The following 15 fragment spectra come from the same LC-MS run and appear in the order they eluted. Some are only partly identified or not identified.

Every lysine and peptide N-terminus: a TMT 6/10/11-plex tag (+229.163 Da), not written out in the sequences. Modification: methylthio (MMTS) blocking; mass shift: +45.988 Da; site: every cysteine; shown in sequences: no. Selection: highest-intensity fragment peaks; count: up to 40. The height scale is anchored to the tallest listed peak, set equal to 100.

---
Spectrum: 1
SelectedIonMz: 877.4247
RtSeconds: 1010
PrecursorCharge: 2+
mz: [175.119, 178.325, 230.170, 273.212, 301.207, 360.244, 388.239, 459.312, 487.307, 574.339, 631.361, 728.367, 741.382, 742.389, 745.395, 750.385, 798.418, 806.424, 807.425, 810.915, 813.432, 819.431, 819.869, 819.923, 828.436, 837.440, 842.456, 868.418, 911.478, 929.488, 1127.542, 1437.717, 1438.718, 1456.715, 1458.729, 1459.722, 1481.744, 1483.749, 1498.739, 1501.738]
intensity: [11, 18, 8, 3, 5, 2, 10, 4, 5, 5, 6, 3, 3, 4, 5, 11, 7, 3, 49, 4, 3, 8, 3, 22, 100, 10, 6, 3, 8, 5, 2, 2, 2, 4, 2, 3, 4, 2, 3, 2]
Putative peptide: ASVSGPNS(ph)PSETRR, probable, 95%
From protein: E3 ubiquitin-protein ligase Midline-1 (Mid1, O70583)
Annotation: 175.119: y1+, 230.170: intact tag, 273.212: a1+, 301.207: b1+, 360.244: a2+, 388.239: b2+, 459.312: a3+, 487.307: b3+, 574.339: b4+, 631.361: b5+, 728.367: y6-NH3+, 741.382: b13-H3PO4++, 745.395: y6+, 828.436: parent-H3PO4++, 842.456: b7+, 868.418: parent-H2O++, 911.478: b8-H3PO4+, 1481.744: b13-H3PO4+

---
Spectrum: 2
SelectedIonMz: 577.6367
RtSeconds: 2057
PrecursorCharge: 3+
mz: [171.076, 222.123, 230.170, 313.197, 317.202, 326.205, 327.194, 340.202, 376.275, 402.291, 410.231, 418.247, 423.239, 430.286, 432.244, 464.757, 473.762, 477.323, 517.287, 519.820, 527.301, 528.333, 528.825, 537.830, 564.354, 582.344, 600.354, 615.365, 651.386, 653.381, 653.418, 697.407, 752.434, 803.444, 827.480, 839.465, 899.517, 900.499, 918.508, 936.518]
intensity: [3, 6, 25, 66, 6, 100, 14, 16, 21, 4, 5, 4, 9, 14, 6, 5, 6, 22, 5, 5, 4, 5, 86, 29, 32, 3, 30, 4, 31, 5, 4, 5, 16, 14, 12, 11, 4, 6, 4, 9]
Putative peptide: SITS(ph)PPSTSSTK, probable, 90%; SIT(ph)SPPSTSSTK, outside chance, 10%
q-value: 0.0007; From protein: Nuclear factor 1 X-type (Nfix, P70257)
Annotation, taking the likeliest candidate: 230.170: intact tag, 317.202: b1+, 376.275: y1+, 402.291: a2+, 430.286: b2+, 477.323: y2+, 517.287: y8++, 564.354: y3+, 600.354: b4-H3PO4+, 651.386: y4+, 697.407: b5-H3PO4+, 752.434: y5+, 839.465: y6+, 918.508: y7-H2O+, 936.518: y7+

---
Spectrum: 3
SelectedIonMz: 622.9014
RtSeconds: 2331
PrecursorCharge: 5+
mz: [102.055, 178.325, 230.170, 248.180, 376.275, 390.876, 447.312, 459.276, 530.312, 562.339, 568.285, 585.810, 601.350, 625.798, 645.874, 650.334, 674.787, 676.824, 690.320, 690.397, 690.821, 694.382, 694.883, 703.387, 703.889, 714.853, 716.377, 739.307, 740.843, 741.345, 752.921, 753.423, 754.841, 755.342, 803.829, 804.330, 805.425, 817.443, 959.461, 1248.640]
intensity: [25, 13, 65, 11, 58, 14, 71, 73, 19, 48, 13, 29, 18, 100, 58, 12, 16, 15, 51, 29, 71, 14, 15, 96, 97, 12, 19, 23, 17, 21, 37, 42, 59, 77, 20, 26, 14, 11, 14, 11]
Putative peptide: KGTGDCS(ph)DEEVDGKADGADAK, probable, 95%
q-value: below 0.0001; From protein: Myosin-9 (Myh9, Q8VDD5)
Annotation: 102.055: imm E, 230.170: intact tag, 376.275: y1+, 447.312: y2+, 459.276: b5++, 530.312: int(DGK), 562.339: y3+, 568.285: b7-H3PO4++, 601.350: int(DGKA), 625.798: b8-H3PO4++, 645.874: y9++, 674.787: b8++, 690.320: b9-H3PO4++, 690.397: y5+, 690.821: b9-H3PO4++ iso1, 694.382: y10-H2O++, 694.883: y10-H2O++ iso1, 703.387: y10++, 703.889: y10++ iso1, 739.307: b9++, 752.921: y11++, 753.423: y11++ iso1, 754.841: b10-H3PO4++, 755.342: b10-H3PO4++ iso1, 803.829: b10++, 804.330: b10++ iso1, 805.425: y6+, 817.443: y12++

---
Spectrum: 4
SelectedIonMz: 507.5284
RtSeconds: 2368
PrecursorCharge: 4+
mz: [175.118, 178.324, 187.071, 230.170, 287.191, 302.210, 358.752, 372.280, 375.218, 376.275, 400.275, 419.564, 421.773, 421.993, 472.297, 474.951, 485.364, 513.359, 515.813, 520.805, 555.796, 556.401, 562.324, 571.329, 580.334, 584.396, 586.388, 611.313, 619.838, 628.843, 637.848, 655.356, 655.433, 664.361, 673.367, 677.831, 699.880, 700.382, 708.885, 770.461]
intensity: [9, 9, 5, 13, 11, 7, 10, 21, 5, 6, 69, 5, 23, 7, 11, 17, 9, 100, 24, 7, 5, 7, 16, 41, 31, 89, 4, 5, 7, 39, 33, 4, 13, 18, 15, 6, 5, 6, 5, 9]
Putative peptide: GILAADESTGS(ph)IAKR, probable, 95%
Annotation: 175.118: y1+, 187.071: int(AD), 230.170: intact tag, 287.191: b1+, 302.210: y3++, 358.752: y4++, 372.280: a2+, 400.275: b2+, 421.773: y6-H3PO4++, 472.297: y7-H3PO4++, 485.364: a3+, 513.359: b3+, 515.813: y8-H3PO4++, 555.796: y8-H2O++, 556.401: a4+, 580.334: y9-H3PO4++, 584.396: b4+, 586.388: y3-NH3+, 637.848: y10-H3PO4++, 655.433: b5+, 673.367: y11-H3PO4++, 677.831: y10-H2O++, 708.885: y12-H3PO4++, 770.461: b6+

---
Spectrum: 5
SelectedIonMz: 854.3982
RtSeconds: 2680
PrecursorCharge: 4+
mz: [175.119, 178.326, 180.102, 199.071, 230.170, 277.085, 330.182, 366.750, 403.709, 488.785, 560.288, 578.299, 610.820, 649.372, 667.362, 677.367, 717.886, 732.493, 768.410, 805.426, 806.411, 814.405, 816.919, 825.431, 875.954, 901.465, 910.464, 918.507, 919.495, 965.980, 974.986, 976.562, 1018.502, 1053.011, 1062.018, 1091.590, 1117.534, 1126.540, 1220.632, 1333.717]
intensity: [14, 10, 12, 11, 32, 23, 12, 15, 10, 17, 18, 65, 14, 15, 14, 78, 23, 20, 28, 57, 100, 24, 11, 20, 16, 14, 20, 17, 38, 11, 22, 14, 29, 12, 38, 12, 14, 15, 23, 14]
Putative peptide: SSSSVQLM(ox)ESSES(ph)TNTTIEDEDTKVR, probable, 90%; SSSSVQLM(ox)ESSEST(ph)NTTIEDEDTKVR, outside chance, 5%
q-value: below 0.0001; From protein: Isoform Alpha KAP of Calcium/calmodulin-dependent protein kinase type II subunit alpha (Camk2a, P11798-2)
Annotation, taking the likeliest candidate: 175.119: y1+, 230.170: intact tag, 277.085: int(M(ox)E), 366.750: y4++, 488.785: y6++, 560.288: b4-H2O+, 578.299: b4+, 610.820: y8++, 649.372: a5+, 667.362: y9++, 677.367: b5+, 717.886: y10++, 732.493: y4+, 768.410: y11++, 805.426: b6+, 816.919: y12-NH3++, 825.431: y12++, 875.954: y13++, 910.464: y14-H3PO4++, 918.507: b7+, 974.986: y15-H3PO4++, 976.562: y6+, 1018.502: y16-H3PO4++, 1062.018: y17-H3PO4++, 1091.590: y7+, 1126.540: y18-H3PO4++, 1220.632: y8+, 1333.717: y9+

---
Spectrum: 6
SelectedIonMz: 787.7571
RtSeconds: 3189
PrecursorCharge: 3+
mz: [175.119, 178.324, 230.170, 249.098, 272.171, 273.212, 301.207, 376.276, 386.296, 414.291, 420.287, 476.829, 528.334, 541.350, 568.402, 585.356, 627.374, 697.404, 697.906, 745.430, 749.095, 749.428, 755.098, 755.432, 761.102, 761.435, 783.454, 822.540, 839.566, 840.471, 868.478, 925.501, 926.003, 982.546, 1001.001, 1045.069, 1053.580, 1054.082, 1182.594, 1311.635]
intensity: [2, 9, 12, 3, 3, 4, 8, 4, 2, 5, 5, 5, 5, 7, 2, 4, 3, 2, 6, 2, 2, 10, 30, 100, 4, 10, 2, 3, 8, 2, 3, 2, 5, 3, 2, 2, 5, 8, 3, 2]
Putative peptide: AINGPTSAS(ph)GDEIPKLPR, probable, 85%; AINGPTS(ph)ASGDEIPKLPR, outside chance, 10%
From protein: RNA-binding protein FXR1 (Fxr1, Q61584)
Annotation, taking the likeliest candidate: 175.119: y1+, 230.170: intact tag, 272.171: y2+, 273.212: a1+, 301.207: b1+, 386.296: a2+, 414.291: b2+, 420.287: y5++, 476.829: y6++, 528.334: b3+, 541.350: y7++, 568.402: int(IPK), 585.356: b4+, 627.374: y9++, 697.404: y11-H3PO4++, 755.098: parent-H3PO4+++, 783.454: b6+, 822.540: y5-NH3+, 839.566: y5+, 868.478: y15-H3PO4++, 925.501: y16-H3PO4++, 1182.594: b11-H3PO4+, 1311.635: b12-H3PO4+

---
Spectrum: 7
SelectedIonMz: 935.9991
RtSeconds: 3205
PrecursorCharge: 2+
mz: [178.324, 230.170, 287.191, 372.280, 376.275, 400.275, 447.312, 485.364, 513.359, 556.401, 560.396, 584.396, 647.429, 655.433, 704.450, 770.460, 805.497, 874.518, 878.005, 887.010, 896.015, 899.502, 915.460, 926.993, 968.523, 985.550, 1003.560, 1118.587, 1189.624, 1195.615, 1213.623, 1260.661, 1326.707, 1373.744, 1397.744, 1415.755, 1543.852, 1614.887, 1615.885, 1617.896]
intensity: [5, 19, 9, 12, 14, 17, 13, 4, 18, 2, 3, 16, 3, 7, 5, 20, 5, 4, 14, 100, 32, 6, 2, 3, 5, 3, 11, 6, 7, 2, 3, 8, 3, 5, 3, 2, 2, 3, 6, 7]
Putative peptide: GILAADES(ph)TGSIAK, secure, 99%
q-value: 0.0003
Annotation: 230.170: intact tag, 287.191: b1+, 372.280: a2+, 376.275: y1+, 400.275: b2+, 447.312: y2+, 485.364: a3+, 513.359: b3+, 556.401: a4+, 560.396: y3+, 584.396: b4+, 647.429: y4+, 655.433: b5+, 704.450: y5+, 770.460: b6+, 805.497: y6+, 874.518: y7-H3PO4+, 887.010: parent-H3PO4++, 899.502: b7+, 926.993: parent-H2O++, 968.523: b8-H3PO4+, 1003.560: y8-H3PO4+, 1118.587: y9-H3PO4+, 1189.624: y10-H3PO4+, 1213.623: b11-H3PO4+, 1260.661: y11-H3PO4+, 1326.707: b12-H3PO4+, 1373.744: y12-H3PO4+, 1397.744: b13-H3PO4+

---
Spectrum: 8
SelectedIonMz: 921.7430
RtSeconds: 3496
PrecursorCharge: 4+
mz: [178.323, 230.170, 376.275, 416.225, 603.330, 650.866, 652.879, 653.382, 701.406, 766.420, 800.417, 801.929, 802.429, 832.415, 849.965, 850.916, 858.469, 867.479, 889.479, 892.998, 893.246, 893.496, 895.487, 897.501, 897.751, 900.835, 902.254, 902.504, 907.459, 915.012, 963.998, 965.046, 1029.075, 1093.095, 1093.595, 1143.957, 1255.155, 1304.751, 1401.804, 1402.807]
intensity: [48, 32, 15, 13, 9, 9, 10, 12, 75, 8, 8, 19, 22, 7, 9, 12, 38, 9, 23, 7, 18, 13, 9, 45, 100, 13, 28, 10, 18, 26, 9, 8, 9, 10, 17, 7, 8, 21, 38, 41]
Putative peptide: ATNSVGS(ph)KDSSGALIVQEPPSFVTKPGSR, uncertain, 55%; ATNS(ph)VGSKDSSGALIVQEPPSFVTKPGSR, outside chance, 15%; AT(ph)NSVGSKDSSGALIVQEPPSFVTKPGSR, outside chance, 5%; ATNSVGSKDS(ph)SGALIVQEPPSFVTKPGSR, outside chance, 5%
From protein: Titin (Ttn, A2ASS6)
Annotation, taking the likeliest candidate: 230.170: intact tag, 416.225: y4+, 603.330: b4+, 650.866: b9-H3PO4++, 652.879: y10++, 653.382: y10++ iso1, 701.406: y11++, 801.929: b13-H3PO4++, 802.429: b13-H3PO4++ iso1, 850.916: b13++, 858.469: b14-H3PO4++, 907.459: b14++, 915.012: b15-H3PO4++, 963.998: b15++, 1093.095: b18-H3PO4++, 1093.595: b18-H3PO4++ iso1, 1304.751: y10+, 1401.804: y11+, 1402.807: y11+ iso1

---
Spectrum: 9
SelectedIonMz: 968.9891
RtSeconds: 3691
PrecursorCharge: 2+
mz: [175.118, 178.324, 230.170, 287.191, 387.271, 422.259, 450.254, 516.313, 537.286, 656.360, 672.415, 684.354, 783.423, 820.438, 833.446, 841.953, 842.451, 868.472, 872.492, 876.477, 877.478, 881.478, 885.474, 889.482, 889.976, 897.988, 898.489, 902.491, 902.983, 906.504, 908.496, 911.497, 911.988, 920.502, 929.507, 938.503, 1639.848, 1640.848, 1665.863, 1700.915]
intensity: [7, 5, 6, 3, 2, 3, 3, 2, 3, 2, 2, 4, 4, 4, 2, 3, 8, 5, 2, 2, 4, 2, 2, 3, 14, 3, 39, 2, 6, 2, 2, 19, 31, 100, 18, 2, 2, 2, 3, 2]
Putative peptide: GYSFVT(ph)TAEREIVR, uncertain, 50%; GYSFVTT(ph)AEREIVR, uncertain, 40%
Annotation, taking the likeliest candidate: 175.118: y1+, 230.170: intact tag, 287.191: b1+, 387.271: y3+, 422.259: a2+, 450.254: b2+, 516.313: y4+, 537.286: b3+, 656.360: a4+, 672.415: y5+, 684.354: b4+, 783.423: b5+, 872.492: y7+

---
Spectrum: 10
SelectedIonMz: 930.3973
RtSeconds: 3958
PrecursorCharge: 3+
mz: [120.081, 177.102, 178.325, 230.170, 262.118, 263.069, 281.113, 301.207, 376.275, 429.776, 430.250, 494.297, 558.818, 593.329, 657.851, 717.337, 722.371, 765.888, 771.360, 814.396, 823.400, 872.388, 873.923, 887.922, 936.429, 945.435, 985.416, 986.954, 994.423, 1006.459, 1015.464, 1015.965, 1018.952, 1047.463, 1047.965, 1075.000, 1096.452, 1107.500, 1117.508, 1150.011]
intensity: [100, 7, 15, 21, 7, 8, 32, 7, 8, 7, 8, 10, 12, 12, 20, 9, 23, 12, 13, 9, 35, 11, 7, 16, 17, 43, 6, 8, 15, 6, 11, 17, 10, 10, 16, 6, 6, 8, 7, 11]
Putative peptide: AEAKEES(ph)EESDEDM(ox)GFGLFD, secure, 99%
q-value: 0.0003; From protein: Large ribosomal subunit protein uL10 (Rplp0, P14869)
Annotation: 120.081: imm F, 230.170: intact tag, 262.118: int(GFG), 263.069: int(DM(ox)), 281.113: y2+, 301.207: b1+, 429.776: b4++, 430.250: b2+, 494.297: b5++, 558.818: b6++, 593.329: b7-H3PO4++, 657.851: b8-H3PO4++, 722.371: b9-H3PO4++, 765.888: b10-H3PO4++, 771.360: b9++, 823.400: b11-H3PO4++, 872.388: b11++, 887.922: b12-H3PO4++, 945.435: b13-H3PO4++, 985.416: b13-H2O++, 994.423: b13++, 1018.952: b14-H3PO4++, 1047.463: b15-H3PO4++, 1047.965: b15-H3PO4++ iso1, 1096.452: b15++

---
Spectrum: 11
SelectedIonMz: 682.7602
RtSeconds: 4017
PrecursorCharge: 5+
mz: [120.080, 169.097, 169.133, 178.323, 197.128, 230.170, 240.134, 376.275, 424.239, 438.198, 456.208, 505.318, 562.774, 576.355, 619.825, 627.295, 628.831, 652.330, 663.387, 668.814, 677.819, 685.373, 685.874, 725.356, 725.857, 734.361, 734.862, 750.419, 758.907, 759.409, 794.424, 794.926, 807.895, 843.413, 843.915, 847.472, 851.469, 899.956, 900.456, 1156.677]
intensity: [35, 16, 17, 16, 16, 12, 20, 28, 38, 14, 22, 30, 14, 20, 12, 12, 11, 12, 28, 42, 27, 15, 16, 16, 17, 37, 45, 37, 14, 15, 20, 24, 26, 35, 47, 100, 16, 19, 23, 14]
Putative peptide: RRGSGS(ph)VDETLFALPAASEPVIPSSAEK, favoured, 65%; RRGS(ph)GSVDETLFALPAASEPVIPSSAEK, outside chance, 35%
From protein: Reticulon-4 (Rtn4, Q99P72)
Annotation, taking the likeliest candidate: 120.080: imm F, 169.097: int(PA), 169.133: int(PV-CO), 197.128: int(PV), 230.170: intact tag, 240.134: int(PAA), 376.275: y1+, 424.239: y6++, 456.208: int(PAASE), 505.318: y2+, 562.774: b8++, 576.355: y3+, 627.295: b9++, 628.831: b10-H3PO4++, 663.387: y4+, 668.814: b10-H2O++, 677.819: b10++, 685.373: b11-H3PO4++, 685.874: b11-H3PO4++ iso1, 725.356: b11-H2O++, 725.857: b11-H2O++ iso1, 734.361: b11++, 734.862: b11++ iso1, 750.419: y5+, 758.907: b12-H3PO4++, 759.409: b12-H3PO4++ iso1, 794.424: b13-H3PO4++, 794.926: b13-H3PO4++ iso1, 807.895: b12++, 843.413: b13++, 843.915: b13++ iso1, 847.472: y6+, 899.956: b14++, 900.456: b14++ iso1, 1156.677: y9+

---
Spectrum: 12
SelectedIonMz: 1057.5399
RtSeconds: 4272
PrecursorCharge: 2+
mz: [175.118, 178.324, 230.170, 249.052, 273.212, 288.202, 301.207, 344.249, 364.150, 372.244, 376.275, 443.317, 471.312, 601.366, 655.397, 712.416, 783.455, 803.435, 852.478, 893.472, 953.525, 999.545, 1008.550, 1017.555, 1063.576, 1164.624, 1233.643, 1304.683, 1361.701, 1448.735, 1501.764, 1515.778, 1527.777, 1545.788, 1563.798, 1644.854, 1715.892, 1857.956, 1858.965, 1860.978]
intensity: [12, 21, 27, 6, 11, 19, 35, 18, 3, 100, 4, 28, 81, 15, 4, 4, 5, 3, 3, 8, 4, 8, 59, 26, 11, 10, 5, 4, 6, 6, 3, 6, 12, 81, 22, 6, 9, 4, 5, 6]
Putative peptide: AAVPSGAS(ph)TGIYEALELR, secure, 98%
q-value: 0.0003
Annotation: 175.118: y1+, 230.170: intact tag, 273.212: a1+, 288.202: y2+, 301.207: b1+, 344.249: a2+, 364.150: int(YEA), 372.244: b2+, 443.317: a3+, 471.312: b3+, 601.366: y5+, 655.397: b5+, 712.416: b6+, 783.455: b7+, 852.478: b8-H3PO4+, 893.472: y7+, 953.525: b9-H3PO4+, 1008.550: parent-H3PO4++, 1063.576: y9+, 1164.624: y10+, 1233.643: y11-H3PO4+, 1304.683: y12-H3PO4+, 1361.701: y13-H3PO4+, 1448.735: y14-H3PO4+, 1545.788: y15-H3PO4+, 1644.854: y16-H3PO4+, 1715.892: y17-H3PO4+

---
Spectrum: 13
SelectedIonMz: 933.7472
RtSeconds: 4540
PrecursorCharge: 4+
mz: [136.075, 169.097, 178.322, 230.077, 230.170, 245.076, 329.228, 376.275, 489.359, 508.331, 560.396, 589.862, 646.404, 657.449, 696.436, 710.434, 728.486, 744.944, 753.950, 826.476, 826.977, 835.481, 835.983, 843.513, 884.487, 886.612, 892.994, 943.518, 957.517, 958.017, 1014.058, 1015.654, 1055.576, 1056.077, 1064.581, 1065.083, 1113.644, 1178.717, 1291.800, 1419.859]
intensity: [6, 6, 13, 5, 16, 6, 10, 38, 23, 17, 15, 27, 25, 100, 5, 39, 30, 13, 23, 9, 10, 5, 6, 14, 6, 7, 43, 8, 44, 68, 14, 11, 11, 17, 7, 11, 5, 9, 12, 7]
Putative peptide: SKIVEYLQSYDEITAM(ox)TGDGVNDAPALK, secure, 99%
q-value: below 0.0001; From protein: Sarcoplasmic/endoplasmic reticulum calcium ATPase 1 (Atp2a1, Q8R429)
Annotation: 136.075: imm Y, 169.097: int(AP), 230.077: int(ND), 230.170: intact tag, 245.076: int(DE), 329.228: y4++, 376.275: y1+, 489.359: y2+, 508.331: b5++, 560.396: y3+, 589.862: b6++, 646.404: b7++, 657.449: y4+, 710.434: b8++, 728.486: y5+, 744.944: b9-H2O++, 753.950: b9++, 835.481: b10++, 835.983: b10++ iso1, 843.513: y6+, 884.487: b11-NH3++, 886.612: b4+, 892.994: b11++, 957.517: b12++, 958.017: b12++ iso1, 1014.058: b13++, 1015.654: b5+, 1055.576: b14-H2O++, 1056.077: b14-NH3++, 1064.581: b14++, 1065.083: b14++ iso1, 1113.644: y9+, 1178.717: b6+, 1291.800: b7+, 1419.859: b8+

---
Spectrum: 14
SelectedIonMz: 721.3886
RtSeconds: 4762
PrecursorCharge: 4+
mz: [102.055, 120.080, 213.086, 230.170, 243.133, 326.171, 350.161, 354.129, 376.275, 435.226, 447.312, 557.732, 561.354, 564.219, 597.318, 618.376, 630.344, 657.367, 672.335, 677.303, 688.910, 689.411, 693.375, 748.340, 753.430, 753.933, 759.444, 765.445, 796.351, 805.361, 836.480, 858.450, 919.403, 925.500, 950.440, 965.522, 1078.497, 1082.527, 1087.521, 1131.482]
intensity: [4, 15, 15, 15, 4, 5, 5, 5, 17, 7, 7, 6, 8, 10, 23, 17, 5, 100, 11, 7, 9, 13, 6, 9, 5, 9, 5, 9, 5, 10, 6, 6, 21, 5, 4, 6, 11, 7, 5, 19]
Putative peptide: RDVMQQILEAT(ph)PLLEAFGNAK, probable, 90%
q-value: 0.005; From protein: Myosin XVA (Myo15a, F6VXK7)
Annotation: 102.055: imm E, 120.080: imm F, 230.170: intact tag, 376.275: y1+, 447.312: y2+, 561.354: y3+, 618.376: y4+, 765.445: y5+, 836.480: y6+, 965.522: y7+

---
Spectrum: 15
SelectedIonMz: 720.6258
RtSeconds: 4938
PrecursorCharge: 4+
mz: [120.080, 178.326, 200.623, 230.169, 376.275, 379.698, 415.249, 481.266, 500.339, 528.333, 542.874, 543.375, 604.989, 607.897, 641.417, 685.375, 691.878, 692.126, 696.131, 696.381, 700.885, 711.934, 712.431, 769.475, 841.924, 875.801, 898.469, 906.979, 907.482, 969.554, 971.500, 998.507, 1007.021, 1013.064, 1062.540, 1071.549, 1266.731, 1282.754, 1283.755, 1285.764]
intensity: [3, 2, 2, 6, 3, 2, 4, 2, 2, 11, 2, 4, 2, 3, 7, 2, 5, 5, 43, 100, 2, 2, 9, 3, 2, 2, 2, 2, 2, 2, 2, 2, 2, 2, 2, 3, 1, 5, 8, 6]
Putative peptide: ANLLQAEIEELRATLEQTERS(ph)R, favoured, 70%; ANLLQAEIEELRATLEQT(ph)ERSR, outside chance, 15%
Annotation, taking the likeliest candidate: 200.623: y3-H3PO4++, 230.169: intact tag, 379.698: y6-H3PO4++, 415.249: b2+, 500.339: a3+, 528.333: b3+, 641.417: b4+, 696.131: parent-H3PO4++++, 696.381: parent-H3PO4++++ iso1, 769.475: b5+, 906.979: y15-H3PO4++, 907.482: y15-H3PO4++ iso1, 969.554: b7+, 971.500: y16-H3PO4++, 1007.021: y17-H3PO4++

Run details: This one is from Mus musculus. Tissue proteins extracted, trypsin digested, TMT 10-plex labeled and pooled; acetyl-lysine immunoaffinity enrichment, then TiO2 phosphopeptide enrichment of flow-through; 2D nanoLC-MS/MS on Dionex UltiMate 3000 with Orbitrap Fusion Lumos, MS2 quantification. Experimental condition: strain: C57BL/6J; material: quadriceps muscle; extract: TiO2 phosphopeptide enrichment (acetyl-lysine flow-through); sex: female; mixed groups: young, aged, aged + Corylin, pooled reference. The protease here was trypsin. Instrument of acquisition: Orbitrap Fusion Lumos.